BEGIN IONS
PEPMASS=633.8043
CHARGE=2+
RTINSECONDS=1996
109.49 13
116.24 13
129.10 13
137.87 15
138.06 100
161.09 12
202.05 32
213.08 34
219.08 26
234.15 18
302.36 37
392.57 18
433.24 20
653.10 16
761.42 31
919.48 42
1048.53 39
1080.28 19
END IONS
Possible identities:
1. AM[+15.9949]ESASQLAQSK, probability 0.90
Molecular formula: C50H87N15O21S; Intensity explained: 38%; Bond coverage: 5 of 11; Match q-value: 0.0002; Organism: Saccharomyces cerevisiae; Observed mass: 1265.594 Da; Order not shown by the fragments: A1-M2, S4-A5, S6-L8, A9-Q10, S11-K12
Peak identities: y1-H2O+ 129.10, b2+ 219.08, y2+ 234.15, y4+ 433.24, y7+ 761.42, y9+ 919.48, y10+ 1048.53

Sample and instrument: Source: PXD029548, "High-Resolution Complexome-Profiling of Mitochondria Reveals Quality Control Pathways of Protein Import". The sample under study is from Saccharomyces cerevisiae. The sample: material: isolated mitochondria; extract: digitonin-solubilised protein complexes, blue native gel slice; fraction: gel slice 113. Protein digestion was performed with trypsin. Acquisition was done on Orbitrap Exploris 480.